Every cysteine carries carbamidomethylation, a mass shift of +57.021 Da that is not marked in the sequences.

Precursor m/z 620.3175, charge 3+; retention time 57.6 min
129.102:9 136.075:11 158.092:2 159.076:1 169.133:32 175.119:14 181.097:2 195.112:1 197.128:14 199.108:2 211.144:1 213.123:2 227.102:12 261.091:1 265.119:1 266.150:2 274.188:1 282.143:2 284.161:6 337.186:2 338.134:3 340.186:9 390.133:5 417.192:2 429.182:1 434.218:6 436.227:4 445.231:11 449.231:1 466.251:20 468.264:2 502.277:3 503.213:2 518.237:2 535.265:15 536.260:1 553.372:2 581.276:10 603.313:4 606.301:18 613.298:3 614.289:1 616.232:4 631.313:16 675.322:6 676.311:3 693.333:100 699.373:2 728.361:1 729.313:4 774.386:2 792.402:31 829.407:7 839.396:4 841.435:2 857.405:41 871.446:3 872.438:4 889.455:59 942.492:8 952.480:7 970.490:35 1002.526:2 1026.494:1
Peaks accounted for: [(175.12, "y1 +R"), (274.19, "y2 +V"), (434.22, "y3 +C"), (535.27, "y4 +T"), (606.30, "y5 +A"), (693.33, "y6 +S"), (792.40, "y7 +V"), (889.46, "y8 +P"), (445.23, "y8 2+"), (631.31, "b5"), (728.36, "b6 +P"), (857.41, "b7 +E"), (970.49, "b8 +L"), (158.09, "y1-NH3"), (417.19, "y3-NH3"), (518.24, "y4-NH3"), (675.32, "y6-H2O"), (676.31, "y6-NH3"), (774.39, "y7-H2O"), (871.45, "y8-H2O"), (436.23, "y8-H2O 2+"), (613.30, "b5-H2O"), (614.29, "b5-NH3"), (839.40, "b7-H2O"), (952.48, "b8-H2O"), (603.31, "a5"), (829.41, "a7"), (942.49, "a8"), (159.08, "int(SA)"), (169.13, "int(PV-CO)"), (197.13, "int(PV)"), (199.11, "int(EP-CO)"), (211.14, "int(LP)"), (227.10, "int(EP)"), (261.09, "int(ME)"), (266.15, "int(PVS-H2O)"), (284.16, "int(PVS)"), (340.19, "int(PEL)"), (390.13, "int(MEE)"), (503.21, "int(IMEE)")]
Plausible peptides:
- KIMEEPELPVSATCVR - firm
Modifications: only the fixed ones
Formula: C79H135N21O26S2
Theoretical neutral mass: 1857.9329 Da
Matched intensity: 85%
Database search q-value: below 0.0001
Observed mass: 1857.931 Da
Order not fixed by the main ion series: K1-E5

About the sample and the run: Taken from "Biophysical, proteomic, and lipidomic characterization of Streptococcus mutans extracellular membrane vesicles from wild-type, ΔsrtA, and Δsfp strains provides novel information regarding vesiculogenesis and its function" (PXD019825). Organism: Streptococcus mutans serotype C. Digested with trypsin. Measured on Q Exactive HF.